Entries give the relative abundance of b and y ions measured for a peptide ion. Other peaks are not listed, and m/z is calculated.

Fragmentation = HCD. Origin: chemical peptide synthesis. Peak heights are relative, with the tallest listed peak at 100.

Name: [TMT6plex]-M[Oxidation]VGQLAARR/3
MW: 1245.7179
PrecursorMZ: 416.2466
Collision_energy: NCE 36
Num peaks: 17
175.119 100 y1
237.151 9 y4 2+
293.693 10 y5 2+
331.220 5 y2
357.722 3 y6 2+
377.206 18 b1
386.233 25 y7 2+
402.257 15 y3
435.767 38 y8 2+
473.294 29 y4
476.274 12 b2
533.295 14 b3
586.378 15 y5
661.354 13 b4
714.437 7 y6
771.458 9 y7
870.527 10 y8

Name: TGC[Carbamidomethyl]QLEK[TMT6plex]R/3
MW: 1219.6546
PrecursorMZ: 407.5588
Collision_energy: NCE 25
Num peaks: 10
159.076 14 b2
175.119 6 y1
266.692 12 y2 2+
319.107 2 b3
331.213 11 y3 2+
387.755 15 y4 2+
451.785 37 y5 2+
523.779 3 b7 2+
531.800 68 y6 2+
560.311 100 y7 2+

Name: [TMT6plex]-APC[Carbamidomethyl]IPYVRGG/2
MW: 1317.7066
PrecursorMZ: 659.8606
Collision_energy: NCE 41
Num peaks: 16
133.061 2 y2
289.162 10 y3
301.207 69 b1
388.230 9 y4
398.260 5 b2
551.294 5 y5
558.291 75 b3
593.834 4 b8 2+
648.346 71 y6
671.375 77 b4
761.430 18 y7
768.428 2 b5
921.461 20 y8
931.491 15 b6
1018.514 100 y9
1030.559 3 b7

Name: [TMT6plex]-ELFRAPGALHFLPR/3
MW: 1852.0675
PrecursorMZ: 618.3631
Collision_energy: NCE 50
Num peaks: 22
175.119 87 y1
272.172 49 y2
335.195 5 y5 2+
359.213 100 b1
385.256 13 y3
388.237 16 b4 2+
472.297 77 b2
500.793 17 b7 2+
532.324 35 y4
536.311 40 b8 2+
592.853 5 b9 2+
661.383 6 b10 2+
669.383 20 y5
775.466 7 b4
782.467 5 y6
846.503 5 b5
910.526 7 y8
1000.578 21 b7
1007.578 16 y9
1071.615 16 b8
1078.616 5 y10
1184.699 7 b9